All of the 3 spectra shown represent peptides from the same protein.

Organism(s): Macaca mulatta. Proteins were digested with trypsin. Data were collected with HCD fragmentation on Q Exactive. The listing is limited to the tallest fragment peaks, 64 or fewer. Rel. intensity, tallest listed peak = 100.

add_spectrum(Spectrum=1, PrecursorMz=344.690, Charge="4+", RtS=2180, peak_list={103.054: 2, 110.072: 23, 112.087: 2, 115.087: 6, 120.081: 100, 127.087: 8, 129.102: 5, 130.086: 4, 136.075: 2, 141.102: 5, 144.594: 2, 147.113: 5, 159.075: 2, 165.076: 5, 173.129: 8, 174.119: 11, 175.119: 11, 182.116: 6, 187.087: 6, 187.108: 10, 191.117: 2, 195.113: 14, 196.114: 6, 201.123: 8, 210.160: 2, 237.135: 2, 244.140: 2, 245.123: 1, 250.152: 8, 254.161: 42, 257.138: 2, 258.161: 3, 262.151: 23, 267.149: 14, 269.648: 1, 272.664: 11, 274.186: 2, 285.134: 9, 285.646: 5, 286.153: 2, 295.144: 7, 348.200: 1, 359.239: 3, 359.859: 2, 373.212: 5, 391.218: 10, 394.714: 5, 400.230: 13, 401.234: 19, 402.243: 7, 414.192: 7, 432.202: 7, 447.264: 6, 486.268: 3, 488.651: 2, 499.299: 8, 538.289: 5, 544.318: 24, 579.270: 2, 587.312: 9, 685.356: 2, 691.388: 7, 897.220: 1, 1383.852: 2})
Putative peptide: RPHFFFPK[+57.0215]SR
Assignment confidence: 90%
Lower-ranked matches: -
Annotation:
110.072,immonium H
112.087,immonium R-NH3
120.081,immonium F
175.119,y1
187.108,b3-H2O 2+
196.114,b3 2+
237.135,b2-NH3
244.140,y2-H2O
245.123,y2-NH3
254.161,b2
257.138,HF-CO internal
262.151,y2
267.149,FF-CO internal
269.648,b4 2+
272.664,y4 2+
285.134,HF internal
295.144,FF internal
373.212,b3-H2O
391.218,b3
432.202,HFF internal
447.264,y3
538.289,b4
544.318,y4
579.270,HFFF internal
685.356,b5
691.388,y5

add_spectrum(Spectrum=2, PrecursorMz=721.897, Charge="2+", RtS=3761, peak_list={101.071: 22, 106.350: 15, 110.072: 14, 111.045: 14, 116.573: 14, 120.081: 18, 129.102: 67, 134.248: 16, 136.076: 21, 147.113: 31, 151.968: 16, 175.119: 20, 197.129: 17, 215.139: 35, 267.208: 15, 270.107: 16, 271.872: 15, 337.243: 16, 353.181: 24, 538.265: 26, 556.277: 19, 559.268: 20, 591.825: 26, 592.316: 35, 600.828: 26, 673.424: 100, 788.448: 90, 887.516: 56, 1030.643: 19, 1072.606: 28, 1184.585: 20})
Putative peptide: EIQNAVN[+0.9840]GVKEIK
Assignment confidence: 99%
Lower-ranked matches: -
Annotation:
101.071,immonium Q
129.102,y1-H2O
147.113,y1
215.139,a2
353.181,b3-H2O
538.265,b5-H2O
556.277,b5
591.825,y11-H2O 2+
592.316,y11-NH3 2+
600.828,y11 2+
673.424,y6
788.448,y7
887.516,y8
1072.606,y10

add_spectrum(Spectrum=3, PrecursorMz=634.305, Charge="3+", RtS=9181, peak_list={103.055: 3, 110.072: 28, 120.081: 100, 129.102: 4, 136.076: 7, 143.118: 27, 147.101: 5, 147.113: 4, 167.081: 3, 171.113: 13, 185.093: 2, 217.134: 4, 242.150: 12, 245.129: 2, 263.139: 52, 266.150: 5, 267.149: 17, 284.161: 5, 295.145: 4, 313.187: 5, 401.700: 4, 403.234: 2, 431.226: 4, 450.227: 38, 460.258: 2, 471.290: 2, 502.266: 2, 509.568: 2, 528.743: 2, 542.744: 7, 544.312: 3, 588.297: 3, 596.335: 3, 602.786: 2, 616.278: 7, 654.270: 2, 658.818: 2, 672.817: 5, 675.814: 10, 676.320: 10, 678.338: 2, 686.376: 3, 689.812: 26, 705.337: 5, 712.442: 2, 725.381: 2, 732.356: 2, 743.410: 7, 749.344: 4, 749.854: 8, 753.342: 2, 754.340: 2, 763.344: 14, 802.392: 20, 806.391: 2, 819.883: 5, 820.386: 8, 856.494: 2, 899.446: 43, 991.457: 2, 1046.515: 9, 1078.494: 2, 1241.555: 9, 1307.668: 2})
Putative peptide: FFAREPQDSYHFLPF
Assignment confidence: 99%
Lower-ranked matches: -
Annotation:
110.072,immonium H
120.081,immonium F
136.076,immonium Y
245.129,y2-H2O
263.139,y2
267.149,a2
295.145,b2
689.812,b11 2+
754.340,b12-H2O 2+
763.344,b12 2+
819.883,b13 2+
820.386,b13 2+ iso1
991.457,b8
1078.494,b9
1241.555,b10

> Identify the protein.
Clusterin (CLU, A0A5F7ZJ02).

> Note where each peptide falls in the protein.
EIQNAVNGVKEIK (85-97), FFAREPQDSYHFLPF (235-249), RPHFFFPKSR (255-264).

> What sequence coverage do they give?
The sequence coverage is 38 of 489 residues, equal to 8%.